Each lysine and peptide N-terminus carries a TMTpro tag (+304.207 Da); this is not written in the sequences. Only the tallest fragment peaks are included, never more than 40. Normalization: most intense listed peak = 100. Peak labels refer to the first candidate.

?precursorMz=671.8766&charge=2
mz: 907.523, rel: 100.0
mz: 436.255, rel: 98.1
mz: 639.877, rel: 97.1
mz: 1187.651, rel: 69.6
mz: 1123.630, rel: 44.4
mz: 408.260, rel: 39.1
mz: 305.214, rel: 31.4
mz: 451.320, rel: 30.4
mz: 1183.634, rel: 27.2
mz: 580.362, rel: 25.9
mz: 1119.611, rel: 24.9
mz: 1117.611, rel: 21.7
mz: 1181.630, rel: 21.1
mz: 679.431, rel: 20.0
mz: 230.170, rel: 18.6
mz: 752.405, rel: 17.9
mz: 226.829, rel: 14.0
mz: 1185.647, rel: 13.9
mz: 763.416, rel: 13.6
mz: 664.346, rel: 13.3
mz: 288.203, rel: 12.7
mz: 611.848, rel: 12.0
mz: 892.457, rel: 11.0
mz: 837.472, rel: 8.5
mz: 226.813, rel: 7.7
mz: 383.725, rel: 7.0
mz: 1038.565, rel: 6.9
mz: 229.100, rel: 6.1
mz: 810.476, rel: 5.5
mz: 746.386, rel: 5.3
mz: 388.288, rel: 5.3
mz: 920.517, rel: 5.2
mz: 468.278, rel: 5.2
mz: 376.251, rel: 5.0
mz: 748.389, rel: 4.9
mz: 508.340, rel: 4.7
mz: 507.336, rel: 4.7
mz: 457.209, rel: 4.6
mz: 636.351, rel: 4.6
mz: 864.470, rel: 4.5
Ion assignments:
mz,ion
468.278,b1
837.472,b5
920.517,b6-CH4SO
639.877,precursor-CH4SO(2+)
305.214,tag ion
Assignment: YNLAAM[Oxidation]IAR (probable)
PTMs: oxidation on M6
Formula: C53[13C]7H100N14[15N]2O16S
Mass error: -1.0 ppm
Matched intensity: 17%
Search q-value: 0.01
Order taken from the database: N2-A5, M6-R9

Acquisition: The protein sample was treated with trypsin for digestion. Instrument used: Orbitrap Fusion Lumos.